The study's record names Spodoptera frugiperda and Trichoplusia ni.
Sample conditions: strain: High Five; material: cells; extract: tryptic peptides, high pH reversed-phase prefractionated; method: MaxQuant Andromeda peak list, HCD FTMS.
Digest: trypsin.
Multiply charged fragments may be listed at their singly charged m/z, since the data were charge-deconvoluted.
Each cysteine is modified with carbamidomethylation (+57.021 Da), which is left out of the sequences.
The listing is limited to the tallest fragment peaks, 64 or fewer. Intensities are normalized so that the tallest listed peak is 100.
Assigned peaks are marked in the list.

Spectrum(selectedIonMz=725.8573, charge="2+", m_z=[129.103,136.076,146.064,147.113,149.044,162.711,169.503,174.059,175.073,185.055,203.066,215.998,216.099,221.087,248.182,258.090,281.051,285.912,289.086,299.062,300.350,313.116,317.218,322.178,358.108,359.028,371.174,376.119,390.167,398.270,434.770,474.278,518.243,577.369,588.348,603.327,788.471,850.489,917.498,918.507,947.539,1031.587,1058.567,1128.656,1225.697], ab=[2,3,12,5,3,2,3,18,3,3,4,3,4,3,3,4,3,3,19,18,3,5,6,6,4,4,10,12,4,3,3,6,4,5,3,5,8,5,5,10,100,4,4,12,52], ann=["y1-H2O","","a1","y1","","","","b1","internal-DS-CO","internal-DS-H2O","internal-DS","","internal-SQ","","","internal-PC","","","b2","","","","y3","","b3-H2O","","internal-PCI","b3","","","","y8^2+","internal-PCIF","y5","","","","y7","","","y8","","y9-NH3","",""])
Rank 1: [Acetyl]-MDSQPCIFLGIK [99%]
Modified residues: acetylation on the N-terminus
Backbone bonds with an ion: 8 of 11
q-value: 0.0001
Neutral mass: 1449.700 Da
Residues the ladder does not order: C6-I7, F8-L9, G10-I11